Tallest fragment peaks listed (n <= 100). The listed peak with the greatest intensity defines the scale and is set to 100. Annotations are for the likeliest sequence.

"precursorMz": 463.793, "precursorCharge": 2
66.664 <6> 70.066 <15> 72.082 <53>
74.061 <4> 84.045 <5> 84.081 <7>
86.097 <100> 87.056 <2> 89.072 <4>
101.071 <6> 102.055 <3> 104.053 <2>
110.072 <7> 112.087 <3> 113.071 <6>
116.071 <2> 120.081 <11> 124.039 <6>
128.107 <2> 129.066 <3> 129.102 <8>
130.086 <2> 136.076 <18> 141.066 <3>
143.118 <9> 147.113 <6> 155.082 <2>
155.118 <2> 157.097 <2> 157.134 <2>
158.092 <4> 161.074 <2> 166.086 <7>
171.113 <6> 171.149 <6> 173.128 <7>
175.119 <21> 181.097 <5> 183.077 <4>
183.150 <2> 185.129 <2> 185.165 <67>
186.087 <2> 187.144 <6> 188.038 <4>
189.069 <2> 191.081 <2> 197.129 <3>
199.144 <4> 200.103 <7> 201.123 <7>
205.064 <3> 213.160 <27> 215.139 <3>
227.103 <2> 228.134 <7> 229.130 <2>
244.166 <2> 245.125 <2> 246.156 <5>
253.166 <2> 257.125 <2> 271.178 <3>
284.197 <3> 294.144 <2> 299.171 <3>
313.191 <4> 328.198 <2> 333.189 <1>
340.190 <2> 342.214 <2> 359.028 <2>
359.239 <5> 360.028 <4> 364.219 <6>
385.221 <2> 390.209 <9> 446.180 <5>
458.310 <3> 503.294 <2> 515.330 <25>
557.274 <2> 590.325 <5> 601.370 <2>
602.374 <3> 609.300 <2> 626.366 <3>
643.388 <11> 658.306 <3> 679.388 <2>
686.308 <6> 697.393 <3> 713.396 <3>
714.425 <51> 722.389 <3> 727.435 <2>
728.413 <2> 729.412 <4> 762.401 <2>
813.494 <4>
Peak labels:
* 72.082 = V immonium
* 84.045 = Q-NH3 immonium
* 86.097 = L/I immonium
* 101.071 = Q immonium
* 112.087 = R-NH3 immonium
* 129.102 = int(GV-CO)
* 143.118 = int(VA-CO)
* 157.097 = int(GV)
* 157.134 = int(IA-CO)
* 158.092 = y1-NH3+
* 171.113 = int(VA)
* 175.119 = y1+
* 185.129 = int(IA)
* 185.165 = a2+
* 186.087 = int(QG)
* 200.103 = int(AQ)
* 213.160 = b2+
* 229.130 = y2-NH3+
* 246.156 = y2+
* 257.125 = int(AQG)
* 284.197 = b3+
* 299.171 = int(VAQ)
* 342.214 = y3-NH3+
* 359.239 = y3+
* 458.310 = y4+
* 515.330 = y5+
* 626.366 = y6-NH3+
* 643.388 = y6+
* 697.393 = y7-NH3+
* 714.425 = y7+
* 813.494 = y8+
Rank 1: LVAQGVIAR
Conf.: 99%
Other possibilities: none close
Mods: none; Matched intensity: 62%; Bonds covered: 8 of 8; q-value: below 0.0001; From protein: Threonine synthase (thrC, Q1D6W7); Taxon: Myxococcus xanthus

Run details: Sample origin: Myxococcus xanthus DK 1622. Cells lysed in 2% SLS at 95 °C, reduced (TCEP), alkylated (iodoacetamide), acetone precipitated, trypsin digested, C18 desalted; nanoLC C18 120 min gradient on Q Exactive Plus, data-dependent MS/MS, label-free quantification (iBAQ). Digestion protease: trypsin.